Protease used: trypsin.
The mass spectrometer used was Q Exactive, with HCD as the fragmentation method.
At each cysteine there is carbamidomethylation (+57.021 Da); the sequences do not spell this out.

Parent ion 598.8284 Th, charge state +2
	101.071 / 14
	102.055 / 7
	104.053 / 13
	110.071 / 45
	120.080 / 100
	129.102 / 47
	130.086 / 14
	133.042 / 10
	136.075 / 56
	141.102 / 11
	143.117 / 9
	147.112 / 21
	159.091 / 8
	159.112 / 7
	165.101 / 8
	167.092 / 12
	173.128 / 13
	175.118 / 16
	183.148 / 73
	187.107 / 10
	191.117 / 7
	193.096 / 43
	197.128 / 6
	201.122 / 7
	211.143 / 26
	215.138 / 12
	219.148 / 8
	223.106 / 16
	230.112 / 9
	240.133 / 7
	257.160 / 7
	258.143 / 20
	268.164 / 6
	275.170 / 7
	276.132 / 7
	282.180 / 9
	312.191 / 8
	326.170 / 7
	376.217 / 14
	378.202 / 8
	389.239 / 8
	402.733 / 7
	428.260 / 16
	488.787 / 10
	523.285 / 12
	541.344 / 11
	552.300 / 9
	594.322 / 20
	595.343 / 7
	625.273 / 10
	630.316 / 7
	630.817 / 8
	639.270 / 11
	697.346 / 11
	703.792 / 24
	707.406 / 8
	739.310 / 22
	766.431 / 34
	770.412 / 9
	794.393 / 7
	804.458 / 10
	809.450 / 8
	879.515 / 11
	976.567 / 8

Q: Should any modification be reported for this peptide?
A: Modifications to report: none.

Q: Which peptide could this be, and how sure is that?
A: GYPITLYLEK (confidence 99%)

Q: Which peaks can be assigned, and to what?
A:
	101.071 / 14 [unassigned]
	102.055 / 7 [imm(E)]
	104.053 / 13 [unassigned]
	110.071 / 45 [unassigned]
	120.080 / 100 [unassigned]
	129.102 / 47 [y1-H2O]
	130.086 / 14 [y1-NH3]
	133.042 / 10 [unassigned]
	136.075 / 56 [imm(Y)]
	141.102 / 11 [unassigned]
	143.117 / 9 [unassigned]
	147.112 / 21 [y1]
	159.091 / 8 [unassigned]
	159.112 / 7 [unassigned]
	165.101 / 8 [unassigned]
	167.092 / 12 [unassigned]
	173.128 / 13 [unassigned]
	175.118 / 16 [unassigned]
	183.148 / 73 [unassigned]
	187.107 / 10 [unassigned]
	191.117 / 7 [unassigned]
	193.096 / 43 [a2]
	197.128 / 6 [unassigned]
	201.122 / 7 [unassigned]
	211.143 / 26 [unassigned]
	215.138 / 12 [unassigned]
	219.148 / 8 [unassigned]
	223.106 / 16 [unassigned]
	230.112 / 9 [unassigned]
	240.133 / 7 [unassigned]
	257.160 / 7 [unassigned]
	258.143 / 20 [y2-H2O]
	268.164 / 6 [unassigned]
	275.170 / 7 [unassigned]
	276.132 / 7 [unassigned]
	282.180 / 9 [unassigned]
	312.191 / 8 [int PIT]
	326.170 / 7 [unassigned]
	376.217 / 14 [unassigned]
	378.202 / 8 [int TLY]
	389.239 / 8 [y3]
	402.733 / 7 [unassigned]
	428.260 / 16 [unassigned]
	488.787 / 10 [y8^2]
	523.285 / 12 [unassigned]
	541.344 / 11 [unassigned]
	552.300 / 9 [y4]
	594.322 / 20 [unassigned]
	595.343 / 7 [unassigned]
	625.273 / 10 [unassigned]
	630.316 / 7 [unassigned]
	630.817 / 8 [unassigned]
	639.270 / 11 [unassigned]
	697.346 / 11 [unassigned]
	703.792 / 24 [unassigned]
	707.406 / 8 [unassigned]
	739.310 / 22 [unassigned]
	766.431 / 34 [y6]
	770.412 / 9 [unassigned]
	794.393 / 7 [unassigned]
	804.458 / 10 [unassigned]
	809.450 / 8 [unassigned]
	879.515 / 11 [y7]
	976.567 / 8 [y8]

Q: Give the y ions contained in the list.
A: y1, y3, y4, y6, y7 and y8.

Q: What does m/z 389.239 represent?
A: m/z 389.239 corresponds to y3, i.e. the last 3 residues (LEK), charge 1+.

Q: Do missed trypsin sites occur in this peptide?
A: The peptide contains none.